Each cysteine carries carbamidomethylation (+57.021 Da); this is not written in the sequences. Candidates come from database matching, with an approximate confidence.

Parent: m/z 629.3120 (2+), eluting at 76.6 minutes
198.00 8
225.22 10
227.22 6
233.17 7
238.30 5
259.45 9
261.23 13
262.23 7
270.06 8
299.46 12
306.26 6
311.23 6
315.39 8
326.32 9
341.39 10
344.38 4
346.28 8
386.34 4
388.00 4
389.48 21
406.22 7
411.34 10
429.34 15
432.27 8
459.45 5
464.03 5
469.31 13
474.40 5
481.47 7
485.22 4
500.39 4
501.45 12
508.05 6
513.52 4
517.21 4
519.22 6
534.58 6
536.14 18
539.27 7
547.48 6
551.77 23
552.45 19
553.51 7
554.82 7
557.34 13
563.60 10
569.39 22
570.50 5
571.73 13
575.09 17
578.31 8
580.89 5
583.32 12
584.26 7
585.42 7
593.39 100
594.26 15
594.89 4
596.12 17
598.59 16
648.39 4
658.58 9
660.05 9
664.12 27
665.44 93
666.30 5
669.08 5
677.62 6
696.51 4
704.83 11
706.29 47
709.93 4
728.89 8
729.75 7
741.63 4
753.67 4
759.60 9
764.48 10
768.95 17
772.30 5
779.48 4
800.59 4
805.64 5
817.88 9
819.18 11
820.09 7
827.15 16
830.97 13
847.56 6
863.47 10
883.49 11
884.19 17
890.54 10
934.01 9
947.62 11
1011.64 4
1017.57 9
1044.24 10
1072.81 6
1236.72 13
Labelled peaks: 536.14 y5, 593.39 y6, 706.29 y7, 261.23 b2, 389.48 b3, 552.45 b4, 665.44 b5, 890.54 b8, 648.39 b5-NH3, 233.17 a2, 553.51 b4 M+1, 594.26 y6 M+1, 666.30 b5 M+1
Best match: LFQYLGPADAY [99%]
Elemental formula: C61H84N12O17
Matched intensity: 32%
Bonds covered: 6 of 10
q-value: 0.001
Order taken from the database: L1-F2, P7-A8, D9-Y11

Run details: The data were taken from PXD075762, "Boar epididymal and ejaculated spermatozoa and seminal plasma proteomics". The biological source of the sample is Sus scrofa domesticus. Sample details: strain: Pietrain; material: epididymal spermatozoa; health: mature fertile; fraction: gel band 14; extract: SDS extraction, SDS-PAGE in-gel tryptic digest. The protease here was trypsin. Spectra were acquired by CID fragmentation; the instrument was LTQ Orbitrap Velos. The fragment scans are low resolution (about ±0.5 m/z).